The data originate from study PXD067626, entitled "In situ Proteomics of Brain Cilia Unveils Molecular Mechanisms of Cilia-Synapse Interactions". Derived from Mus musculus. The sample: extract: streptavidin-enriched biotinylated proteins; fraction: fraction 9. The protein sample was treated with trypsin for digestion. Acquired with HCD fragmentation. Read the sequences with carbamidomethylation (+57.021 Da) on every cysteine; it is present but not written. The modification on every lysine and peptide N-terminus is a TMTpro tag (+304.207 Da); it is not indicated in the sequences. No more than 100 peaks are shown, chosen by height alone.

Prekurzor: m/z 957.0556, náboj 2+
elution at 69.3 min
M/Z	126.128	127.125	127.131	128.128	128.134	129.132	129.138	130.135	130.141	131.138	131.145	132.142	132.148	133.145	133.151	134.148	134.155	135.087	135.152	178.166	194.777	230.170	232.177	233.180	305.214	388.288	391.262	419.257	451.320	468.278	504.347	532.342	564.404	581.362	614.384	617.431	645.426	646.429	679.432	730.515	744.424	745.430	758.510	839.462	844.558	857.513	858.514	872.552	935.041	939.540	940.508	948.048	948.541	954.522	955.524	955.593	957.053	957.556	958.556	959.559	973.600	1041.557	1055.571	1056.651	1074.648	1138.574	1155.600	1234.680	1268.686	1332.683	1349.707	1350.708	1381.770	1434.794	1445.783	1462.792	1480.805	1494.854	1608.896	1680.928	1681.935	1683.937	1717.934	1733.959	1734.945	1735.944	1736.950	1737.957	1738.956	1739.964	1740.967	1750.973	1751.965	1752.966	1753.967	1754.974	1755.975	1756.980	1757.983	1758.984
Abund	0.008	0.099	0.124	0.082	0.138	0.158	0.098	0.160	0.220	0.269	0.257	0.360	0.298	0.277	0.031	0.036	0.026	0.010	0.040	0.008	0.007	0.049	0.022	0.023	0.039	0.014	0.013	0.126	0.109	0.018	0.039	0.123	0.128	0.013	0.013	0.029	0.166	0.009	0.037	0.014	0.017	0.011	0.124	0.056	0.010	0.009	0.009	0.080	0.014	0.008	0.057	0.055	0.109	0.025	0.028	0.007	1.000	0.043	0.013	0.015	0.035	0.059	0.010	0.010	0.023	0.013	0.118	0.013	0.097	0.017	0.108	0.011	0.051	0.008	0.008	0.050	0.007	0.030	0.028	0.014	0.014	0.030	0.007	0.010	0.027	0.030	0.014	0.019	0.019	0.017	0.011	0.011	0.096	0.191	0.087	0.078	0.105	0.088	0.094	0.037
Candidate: NLLLNTTCDLK, probability 0.80; NLLINTTCDLK, probability 0.15
The sequence fits with Ile and with Leu.
Peak annotations (best match): 451.320 y1, 564.404 y2, 679.432 y3, 839.462 y4, 940.508 y5, 1041.557 y6, 1155.600 y7, 1268.686 y8, 1381.770 y9, 1494.854 y10, 419.257 b1, 532.342 b2, 645.426 b3, 758.510 b4, 872.552 b5, 973.600 b6, 1074.648 b7, 1234.680 b8, 1349.707 b9, 1462.792 b10, 1138.574 y7-NH3, 1332.683 b9-NH3, 391.262 a1, 504.347 a2, 617.431 a3, 730.515 a4, 844.558 a5, 1434.794 a10, 948.048 parent-H2O++, 948.541 parent-NH3++, 957.053 parent++, 305.214 intact tag, 126.128 tag reporter, 127.125 tag reporter, 127.131 tag reporter, 128.128 tag reporter, 128.134 tag reporter, 129.132 tag reporter, 129.138 tag reporter, 130.135 tag reporter, 130.141 tag reporter, 131.138 tag reporter, 131.145 tag reporter, 132.142 tag reporter, 132.148 tag reporter, 133.145 tag reporter, 133.151 tag reporter, 134.148 tag reporter, 134.155 tag reporter, 135.152 tag reporter, 646.429 b3 M+1, 957.556 parent++ M+1, 1350.708 b9 M+1